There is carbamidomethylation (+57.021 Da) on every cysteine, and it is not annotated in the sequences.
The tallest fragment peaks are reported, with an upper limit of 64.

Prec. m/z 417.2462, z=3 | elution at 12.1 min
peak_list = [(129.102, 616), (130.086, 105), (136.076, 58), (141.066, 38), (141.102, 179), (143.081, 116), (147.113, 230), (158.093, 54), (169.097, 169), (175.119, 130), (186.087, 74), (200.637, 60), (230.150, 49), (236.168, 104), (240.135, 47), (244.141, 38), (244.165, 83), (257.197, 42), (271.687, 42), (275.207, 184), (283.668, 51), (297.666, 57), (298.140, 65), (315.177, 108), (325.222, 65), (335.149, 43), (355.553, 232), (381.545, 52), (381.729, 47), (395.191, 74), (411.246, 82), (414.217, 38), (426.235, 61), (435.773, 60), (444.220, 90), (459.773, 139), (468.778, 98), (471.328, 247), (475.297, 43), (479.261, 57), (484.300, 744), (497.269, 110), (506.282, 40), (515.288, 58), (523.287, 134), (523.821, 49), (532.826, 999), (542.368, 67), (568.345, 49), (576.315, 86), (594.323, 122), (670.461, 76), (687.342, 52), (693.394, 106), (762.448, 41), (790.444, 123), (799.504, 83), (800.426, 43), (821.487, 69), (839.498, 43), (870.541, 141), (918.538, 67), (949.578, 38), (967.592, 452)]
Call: (+43.01)-AAPPAEKAPVKK - high, 99%
Modifications: carbamylation on the N-terminus
Bond coverage: 10 of 11
Protein: Histone H1.2 (H1-2, P16403)
Organism: Homo sapiens
Fragment assignments: {"y1": 147.113, "y2": 275.207, "y4": 471.328, "y4²⁺": 236.168, "y5": 542.368, "y5²⁺": 271.687, "y6": 670.461, "y7": 799.504, "y8": 870.541, "y8²⁺": 435.773, "y9": 967.592, "y9²⁺": 484.300, "y10²⁺": 532.826, "y10³⁺": 355.553, "y11²⁺": 568.345, "b2": 186.087, "y1-H2O": 129.102, "y1-NH3": 130.086, "y2-H2O": 257.197, "y9-H2O": 949.578, "y9-H2O²⁺": 475.297, "y10-H2O²⁺": 523.821, "b10-H2O²⁺": 479.261, "a2": 158.093, "parent-H2O³⁺": 411.246, "AP-CO internal": 141.102, "AP internal": 169.097, "PAE internal": 298.140, "PVK internal": 325.222, "PPAE internal": 395.191, "PAEK internal": 426.235, "PAEKA internal": 497.269, "PPAEK internal": 523.287, "PPAEKA internal": 594.323}

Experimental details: Origin (species): Homo sapiens. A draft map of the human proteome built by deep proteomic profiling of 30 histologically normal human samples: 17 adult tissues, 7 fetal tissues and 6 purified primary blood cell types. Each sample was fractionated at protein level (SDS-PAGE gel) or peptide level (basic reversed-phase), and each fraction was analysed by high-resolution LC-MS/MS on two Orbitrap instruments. Conditions of this sample: clinical group: histologically normal; time: adult; material: natural killer cells; extract: basic reversed-phase peptide fractionation; method: basic reversed-phase fractionation, LTQ Orbitrap Elite; fraction: 03. Fragmentation = HCD.